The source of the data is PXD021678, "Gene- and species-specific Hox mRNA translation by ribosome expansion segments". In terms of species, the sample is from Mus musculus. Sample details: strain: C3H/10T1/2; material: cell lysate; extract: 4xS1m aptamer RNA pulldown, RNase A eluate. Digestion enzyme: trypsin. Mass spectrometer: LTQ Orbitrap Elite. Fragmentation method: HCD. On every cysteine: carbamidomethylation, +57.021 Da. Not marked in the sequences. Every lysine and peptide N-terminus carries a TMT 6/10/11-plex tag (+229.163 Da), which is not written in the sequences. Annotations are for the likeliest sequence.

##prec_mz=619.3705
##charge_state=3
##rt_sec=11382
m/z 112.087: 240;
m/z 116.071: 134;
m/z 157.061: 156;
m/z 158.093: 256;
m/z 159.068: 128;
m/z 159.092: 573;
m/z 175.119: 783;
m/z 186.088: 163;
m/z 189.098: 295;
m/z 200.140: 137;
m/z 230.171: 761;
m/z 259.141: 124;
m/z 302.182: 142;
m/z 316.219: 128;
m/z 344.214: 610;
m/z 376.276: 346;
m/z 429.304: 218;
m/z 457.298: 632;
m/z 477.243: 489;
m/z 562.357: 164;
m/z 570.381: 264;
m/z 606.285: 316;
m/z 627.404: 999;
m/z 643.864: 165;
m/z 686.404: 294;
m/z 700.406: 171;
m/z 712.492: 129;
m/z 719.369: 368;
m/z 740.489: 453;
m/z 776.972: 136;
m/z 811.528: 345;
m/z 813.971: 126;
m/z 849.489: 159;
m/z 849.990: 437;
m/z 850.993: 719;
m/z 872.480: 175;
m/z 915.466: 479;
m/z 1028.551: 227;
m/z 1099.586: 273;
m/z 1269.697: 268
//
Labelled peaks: y(1) +R at 175.119 | y(5) at 477.243 | y(6) +E at 606.285 | y(7) +L at 719.369 | y(13)++ at 643.864 | y(14)++ +L at 700.406 | b(1) +N at 344.214 | b(2) +L at 457.298 | b(3) +L at 570.381 | b(4) +G at 627.404 | b(5) +L at 740.489 | b(6) +A at 811.528 | y(1)-NH3 at 158.093 | y(2)-NH3 at 259.141 | y(9)-NH3 at 915.466 | y(10)-NH3 at 1028.551 | y(11)-NH3 at 1099.586 | y(13)-NH3 at 1269.697 | a(1) at 316.219 | a(2) at 429.304 | a(5) at 712.492 | R-NH3 immonium at 112.087 | intact tag at 230.171
Leading candidate: NLLGLALGRLEGGSTR
Reliability: confident, 99%
Modified residues: only the fixed ones
Elemental formula: C77[13C]4H143N24[15N]O24
Theoretical neutral mass: 1855.0842 Da
Error: +2.9 ppm
Explained intensity: 67%
Bonds covered: 10 of 15
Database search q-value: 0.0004
Protein: Ribonuclease P protein subunit p25-like protein (Rpp25l, Q99JH1)
Organism: Mus musculus
Measured neutral mass: 1855.090 Da
Order taken from the database: L7-R9, G12-T15